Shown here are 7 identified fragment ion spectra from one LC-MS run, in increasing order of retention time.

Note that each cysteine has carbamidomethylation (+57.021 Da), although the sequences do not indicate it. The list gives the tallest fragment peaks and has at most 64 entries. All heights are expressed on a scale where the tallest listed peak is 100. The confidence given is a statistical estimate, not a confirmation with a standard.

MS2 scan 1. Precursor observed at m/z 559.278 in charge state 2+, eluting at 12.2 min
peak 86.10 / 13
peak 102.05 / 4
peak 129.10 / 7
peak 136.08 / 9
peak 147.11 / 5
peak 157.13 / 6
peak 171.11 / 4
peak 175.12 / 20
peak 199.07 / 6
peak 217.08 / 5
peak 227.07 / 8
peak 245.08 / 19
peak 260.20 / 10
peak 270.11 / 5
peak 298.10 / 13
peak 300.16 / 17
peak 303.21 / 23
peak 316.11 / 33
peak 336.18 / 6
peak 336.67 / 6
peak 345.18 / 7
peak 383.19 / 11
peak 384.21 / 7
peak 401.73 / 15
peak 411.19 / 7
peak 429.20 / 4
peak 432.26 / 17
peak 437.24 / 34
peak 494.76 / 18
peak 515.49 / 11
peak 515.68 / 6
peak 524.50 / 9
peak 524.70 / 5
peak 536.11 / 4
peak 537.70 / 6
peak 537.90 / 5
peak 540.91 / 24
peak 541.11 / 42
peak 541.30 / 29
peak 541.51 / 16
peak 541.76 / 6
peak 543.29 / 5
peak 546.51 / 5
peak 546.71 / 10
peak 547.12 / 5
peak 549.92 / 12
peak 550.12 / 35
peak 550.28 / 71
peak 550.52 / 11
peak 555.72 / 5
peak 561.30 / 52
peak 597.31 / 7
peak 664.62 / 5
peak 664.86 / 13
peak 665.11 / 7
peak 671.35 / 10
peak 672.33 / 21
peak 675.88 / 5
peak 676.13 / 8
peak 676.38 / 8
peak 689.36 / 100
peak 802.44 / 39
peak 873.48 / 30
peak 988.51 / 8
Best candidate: EDALQEEKR (0.99)
Measured neutral mass: 1116.541 Da; Order not fixed by the main ion series: none
Interpreted peaks: 86.10 = Imm-L/I | 102.05 = a1 | 175.12 = y1 | 217.08 = a2 | 227.07 = b2-H2O | 245.08 = b2 | 298.10 = b3-H2O | 300.16 = internal-DAL | 303.21 = y2 | 316.11 = b3 | 336.18 = y5-H2O 2+ | 336.67 = y5-NH3 2+ | 345.18 = y5 2+ | 401.73 = y6 2+ | 411.19 = b4-H2O | 429.20 = b4 | 432.26 = y3 | 437.24 = y7 2+ | 494.76 = y8 2+ | 543.29 = y4-H2O | 561.30 = y4 | 671.35 = y5-H2O | 672.33 = y5-NH3 | 689.36 = y5 | 802.44 = y6 | 873.48 = y7 | 988.51 = y8

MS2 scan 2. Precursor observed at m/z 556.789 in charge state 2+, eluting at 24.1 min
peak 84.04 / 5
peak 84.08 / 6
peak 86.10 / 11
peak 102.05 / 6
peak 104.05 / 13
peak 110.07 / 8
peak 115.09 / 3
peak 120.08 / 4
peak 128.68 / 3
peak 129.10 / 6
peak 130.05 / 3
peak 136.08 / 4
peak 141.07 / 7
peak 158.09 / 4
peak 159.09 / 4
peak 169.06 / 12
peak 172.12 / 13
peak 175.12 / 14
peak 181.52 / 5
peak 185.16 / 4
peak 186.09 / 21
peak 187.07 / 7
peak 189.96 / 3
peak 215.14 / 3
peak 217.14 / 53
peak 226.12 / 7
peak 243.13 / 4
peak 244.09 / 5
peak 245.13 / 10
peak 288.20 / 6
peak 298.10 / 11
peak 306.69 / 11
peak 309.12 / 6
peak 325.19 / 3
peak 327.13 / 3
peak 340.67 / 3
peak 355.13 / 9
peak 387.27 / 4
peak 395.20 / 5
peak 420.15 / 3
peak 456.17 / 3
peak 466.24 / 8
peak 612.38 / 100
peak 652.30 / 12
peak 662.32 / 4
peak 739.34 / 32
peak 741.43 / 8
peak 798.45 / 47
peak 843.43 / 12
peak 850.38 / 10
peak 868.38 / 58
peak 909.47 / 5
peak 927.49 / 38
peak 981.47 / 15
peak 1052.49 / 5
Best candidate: ANEGEPQVLR (0.99)
Measured neutral mass: 1111.563 Da; Order not fixed by the main ion series: A1-N2, P6-Q7
Interpreted peaks: 84.04 = Imm-E-H2O | 86.10 = Imm-L/I | 102.05 = Imm-E | 158.09 = a2 | 169.06 = b2-NH3 | 175.12 = y1 | 186.09 = b2 | 187.07 = internal-EG | 226.12 = internal-PQ | 244.09 = internal-NE | 288.20 = y2 | 298.10 = b3-NH3 | 306.69 = y5 2+ | 325.19 = internal-PQV | 355.13 = b4-NH3 | 387.27 = y3 | 612.38 = y5 | 741.43 = y6 | 798.45 = y7 | 909.47 = y8-H2O | 927.49 = y8

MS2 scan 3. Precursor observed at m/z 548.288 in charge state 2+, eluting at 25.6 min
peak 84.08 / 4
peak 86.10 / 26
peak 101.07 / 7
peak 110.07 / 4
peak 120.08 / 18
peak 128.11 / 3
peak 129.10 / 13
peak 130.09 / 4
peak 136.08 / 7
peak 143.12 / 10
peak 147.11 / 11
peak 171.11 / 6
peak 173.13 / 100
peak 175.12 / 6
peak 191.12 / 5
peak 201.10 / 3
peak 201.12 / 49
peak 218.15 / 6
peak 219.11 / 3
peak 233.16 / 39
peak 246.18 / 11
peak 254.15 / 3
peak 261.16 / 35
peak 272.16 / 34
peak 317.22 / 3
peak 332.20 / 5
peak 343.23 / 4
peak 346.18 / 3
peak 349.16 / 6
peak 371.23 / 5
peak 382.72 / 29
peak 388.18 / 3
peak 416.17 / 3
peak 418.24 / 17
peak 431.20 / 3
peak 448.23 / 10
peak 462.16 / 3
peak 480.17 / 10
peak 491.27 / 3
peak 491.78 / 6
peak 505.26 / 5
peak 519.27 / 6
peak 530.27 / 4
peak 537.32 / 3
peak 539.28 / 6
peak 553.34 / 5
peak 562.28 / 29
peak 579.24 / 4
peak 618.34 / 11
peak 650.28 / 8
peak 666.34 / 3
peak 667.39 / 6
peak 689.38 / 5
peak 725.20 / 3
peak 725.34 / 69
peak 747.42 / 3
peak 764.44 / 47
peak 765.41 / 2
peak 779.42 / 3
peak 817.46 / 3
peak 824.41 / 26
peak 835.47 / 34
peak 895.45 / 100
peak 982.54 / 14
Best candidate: TVAVYGGSDVK (0.99)
Measured neutral mass: 1094.561 Da; Order not fixed by the main ion series: T1-V2, G7-D9
Interpreted peaks: 84.08 = Imm-K-NH3 | 129.10 = y1-H2O | 130.09 = y1-NH3 | 136.08 = Imm-Y | 143.12 = internal-VA-CO | 147.11 = y1 | 171.11 = internal-VA | 173.13 = a2 | 201.12 = b2 | 246.18 = y2 | 254.15 = b3-H2O | 272.16 = b3 | 343.23 = a4 | 371.23 = b4 | 448.23 = y9 2+ | 505.26 = y5 | 539.28 = precursor-H2O 2+ | 562.28 = y6 | 725.34 = y7 | 824.41 = y8 | 895.45 = y9

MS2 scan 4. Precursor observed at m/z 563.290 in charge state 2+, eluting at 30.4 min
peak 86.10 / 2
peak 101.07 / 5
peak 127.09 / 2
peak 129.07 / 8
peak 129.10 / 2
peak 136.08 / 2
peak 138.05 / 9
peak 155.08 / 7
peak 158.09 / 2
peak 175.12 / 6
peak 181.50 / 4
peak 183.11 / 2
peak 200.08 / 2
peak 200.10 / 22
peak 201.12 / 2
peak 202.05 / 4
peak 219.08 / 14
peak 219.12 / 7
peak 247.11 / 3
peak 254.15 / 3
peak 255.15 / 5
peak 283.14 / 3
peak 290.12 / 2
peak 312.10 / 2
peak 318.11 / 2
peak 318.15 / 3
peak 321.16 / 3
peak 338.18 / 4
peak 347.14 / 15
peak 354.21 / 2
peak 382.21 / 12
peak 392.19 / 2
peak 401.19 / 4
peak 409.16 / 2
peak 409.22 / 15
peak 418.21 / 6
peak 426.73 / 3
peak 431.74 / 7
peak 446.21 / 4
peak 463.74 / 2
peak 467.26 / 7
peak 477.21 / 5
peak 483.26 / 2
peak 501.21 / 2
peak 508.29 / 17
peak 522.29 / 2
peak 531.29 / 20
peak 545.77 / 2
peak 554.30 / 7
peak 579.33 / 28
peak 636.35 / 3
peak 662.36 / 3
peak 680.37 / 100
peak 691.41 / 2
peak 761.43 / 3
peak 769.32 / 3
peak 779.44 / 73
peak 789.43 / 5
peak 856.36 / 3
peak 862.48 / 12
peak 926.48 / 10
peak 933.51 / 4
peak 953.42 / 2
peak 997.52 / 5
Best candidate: AGAFEAAGLYR (0.99)
Measured neutral mass: 1124.565 Da; Order not fixed by the main ion series: A1-G2, F4-A6, G8-L9
Interpreted peaks: 86.10 = Imm-L/I | 101.07 = a2 | 129.07 = b2 | 136.08 = Imm-Y | 158.09 = y1-NH3 | 175.12 = y1 | 200.10 = b3 | 321.16 = y2-NH3 | 338.18 = y2 | 463.74 = y8 2+ | 508.29 = y4 | 579.33 = y5 | 926.48 = y8 | 997.52 = y9

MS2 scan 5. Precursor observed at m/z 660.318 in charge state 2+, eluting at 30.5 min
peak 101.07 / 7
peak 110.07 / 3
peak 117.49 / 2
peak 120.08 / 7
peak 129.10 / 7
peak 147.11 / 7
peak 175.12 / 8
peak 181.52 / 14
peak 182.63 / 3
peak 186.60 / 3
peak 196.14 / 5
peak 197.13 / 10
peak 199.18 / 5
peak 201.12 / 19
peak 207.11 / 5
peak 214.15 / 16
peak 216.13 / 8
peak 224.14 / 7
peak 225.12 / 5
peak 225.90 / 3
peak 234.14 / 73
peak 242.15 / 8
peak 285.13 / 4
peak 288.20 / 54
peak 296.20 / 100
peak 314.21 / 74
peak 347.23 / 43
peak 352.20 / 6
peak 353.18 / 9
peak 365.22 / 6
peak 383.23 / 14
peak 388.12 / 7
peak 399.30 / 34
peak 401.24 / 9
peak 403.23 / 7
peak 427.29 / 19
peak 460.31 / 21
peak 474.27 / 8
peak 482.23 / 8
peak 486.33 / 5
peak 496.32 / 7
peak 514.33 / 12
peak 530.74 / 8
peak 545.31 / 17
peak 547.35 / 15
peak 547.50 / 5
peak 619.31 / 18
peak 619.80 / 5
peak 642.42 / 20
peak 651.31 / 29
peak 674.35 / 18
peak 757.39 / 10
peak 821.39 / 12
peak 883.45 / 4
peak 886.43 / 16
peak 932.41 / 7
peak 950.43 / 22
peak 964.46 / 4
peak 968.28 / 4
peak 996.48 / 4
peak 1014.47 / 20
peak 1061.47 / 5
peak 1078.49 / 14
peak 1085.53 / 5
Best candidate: QLQEM[+15.9949]EAADLR (0.99)
Measured neutral mass: 1318.621 Da; Order not fixed by the main ion series: Q1-L2
Interpreted peaks: 101.07 = a1 | 175.12 = y1 | 214.15 = a2 | 224.14 = b2-H2O | 225.12 = b2-NH3 | 242.15 = b2 | 288.20 = y2 | 352.20 = b3-H2O | 353.18 = b3-NH3 | 403.23 = y3 | 474.27 = y4 | 482.23 = b4-NH3 | 530.74 = y9-H2O 2+ | 545.31 = y5 | 651.31 = precursor-H2O 2+ | 674.35 = y6 | 757.39 = y7-CH4SO | 821.39 = y7 | 886.43 = y8-CH4SO | 932.41 = y8-H2O | 950.43 = y8 | 1061.47 = y9-NH3 | 1078.49 = y9

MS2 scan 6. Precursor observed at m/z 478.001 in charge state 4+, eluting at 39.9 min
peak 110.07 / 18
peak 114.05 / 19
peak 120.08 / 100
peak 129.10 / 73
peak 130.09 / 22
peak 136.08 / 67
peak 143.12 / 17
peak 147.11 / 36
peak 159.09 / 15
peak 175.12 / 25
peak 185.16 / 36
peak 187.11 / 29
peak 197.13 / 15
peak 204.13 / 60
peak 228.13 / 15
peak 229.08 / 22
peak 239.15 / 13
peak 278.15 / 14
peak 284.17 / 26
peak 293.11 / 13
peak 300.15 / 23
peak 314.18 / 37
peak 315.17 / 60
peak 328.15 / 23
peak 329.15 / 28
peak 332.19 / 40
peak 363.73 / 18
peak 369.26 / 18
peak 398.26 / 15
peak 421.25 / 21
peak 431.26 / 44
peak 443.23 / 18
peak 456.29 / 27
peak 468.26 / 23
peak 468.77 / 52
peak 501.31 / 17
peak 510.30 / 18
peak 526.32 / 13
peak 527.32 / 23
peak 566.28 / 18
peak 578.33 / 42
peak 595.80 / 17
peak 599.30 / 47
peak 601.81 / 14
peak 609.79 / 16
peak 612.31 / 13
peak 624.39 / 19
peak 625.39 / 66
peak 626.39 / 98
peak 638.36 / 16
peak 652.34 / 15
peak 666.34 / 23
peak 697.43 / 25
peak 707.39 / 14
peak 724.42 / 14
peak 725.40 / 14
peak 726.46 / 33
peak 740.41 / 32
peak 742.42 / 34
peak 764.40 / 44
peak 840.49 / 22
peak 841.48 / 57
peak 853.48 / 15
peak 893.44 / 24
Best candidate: LVRPDGSKYEGEFVQGK (0.99)
Measured neutral mass: 1907.975 Da; Order not fixed by the main ion series: P4-G6
Interpreted peaks: 120.08 = Imm-F | 129.10 = y1-H2O | 130.09 = y1-NH3 | 136.08 = Imm-Y | 147.11 = y1 | 185.16 = a2 | 187.11 = y2-NH3 | 204.13 = y2 | 228.13 = internal-VQ | 314.18 = y3-H2O | 315.17 = y3-NH3 | 332.19 = y3 | 369.26 = b3 | 431.26 = y4 | 468.26 = internal-VRPD | 566.28 = y15 3+ | 578.33 = y5 | 599.30 = y16 3+ | 601.81 = b11 2+ | 638.36 = b6 | 666.34 = b12 2+ | 707.39 = b7-H2O | 725.40 = b7 | 764.40 = y7 | 853.48 = b8 | 893.44 = y8

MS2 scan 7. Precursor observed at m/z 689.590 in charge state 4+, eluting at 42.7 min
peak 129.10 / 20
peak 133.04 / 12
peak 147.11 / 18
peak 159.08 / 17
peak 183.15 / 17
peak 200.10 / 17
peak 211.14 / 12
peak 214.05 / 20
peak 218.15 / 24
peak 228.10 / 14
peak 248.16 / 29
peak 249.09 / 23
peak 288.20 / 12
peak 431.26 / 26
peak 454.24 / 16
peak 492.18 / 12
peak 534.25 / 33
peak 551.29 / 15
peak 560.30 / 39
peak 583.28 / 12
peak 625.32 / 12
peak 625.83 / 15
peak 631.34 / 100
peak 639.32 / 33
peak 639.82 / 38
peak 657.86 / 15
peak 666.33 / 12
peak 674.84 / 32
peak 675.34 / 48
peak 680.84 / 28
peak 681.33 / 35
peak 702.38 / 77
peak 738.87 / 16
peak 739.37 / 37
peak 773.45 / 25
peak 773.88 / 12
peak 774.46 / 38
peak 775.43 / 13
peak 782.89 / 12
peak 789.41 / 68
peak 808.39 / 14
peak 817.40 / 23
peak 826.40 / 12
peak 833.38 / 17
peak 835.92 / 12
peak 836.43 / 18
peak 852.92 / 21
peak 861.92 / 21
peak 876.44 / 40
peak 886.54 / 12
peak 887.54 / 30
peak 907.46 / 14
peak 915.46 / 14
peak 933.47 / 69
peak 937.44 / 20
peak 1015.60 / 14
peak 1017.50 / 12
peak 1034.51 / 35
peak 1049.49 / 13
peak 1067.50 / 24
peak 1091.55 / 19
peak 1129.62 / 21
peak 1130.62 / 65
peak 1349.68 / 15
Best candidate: EKGHVLENCPLAQSSATGSSAAENVAK (0.99)
Measured neutral mass: 2754.331 Da; Order not fixed by the main ion series: E1-V5, L6-N8, P10-L11, S14-A16, N24-V25
Interpreted peaks: 129.10 = y1-H2O | 133.04 = Imm-C(cam) | 147.11 = y1 | 159.08 = internal-SA | 183.15 = internal-PL-CO | 200.10 = internal-AQ | 211.14 = internal-PL | 218.15 = y2 | 431.26 = y4 | 454.24 = b8 2+ | 534.25 = b9 2+ | 551.29 = b5 | 560.30 = y5 | 631.34 = y6 | 639.32 = b11 2+ | 639.82 = b11 2+ isotope | 666.33 = b12-NH3 2+ | 674.84 = b12 2+ | 675.34 = b12 2+ isotope | 702.38 = y7 | 738.87 = b13 2+ | 789.41 = y8 | 817.40 = b15-NH3 2+ | 835.92 = y18-H2O 2+ | 836.43 = y18-H2O 2+ isotope | 852.92 = b16-NH3 2+ | 876.44 = y9 | 907.46 = b8 | 915.46 = y10-H2O | 933.47 = y10 | 1034.51 = y11 | 1049.49 = b9-H2O | 1067.50 = b9

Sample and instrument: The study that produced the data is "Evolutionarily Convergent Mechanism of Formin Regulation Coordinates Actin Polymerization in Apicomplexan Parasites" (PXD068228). Species: Toxoplasma gondii ME49. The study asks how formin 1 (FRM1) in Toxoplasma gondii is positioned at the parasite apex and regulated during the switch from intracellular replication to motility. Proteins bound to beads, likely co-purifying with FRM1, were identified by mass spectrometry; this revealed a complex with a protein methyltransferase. Sample details: strain: ME49; extract: in-gel tryptic digest. Proteolysis was carried out with trypsin. Data acquired on Orbitrap Eclipse.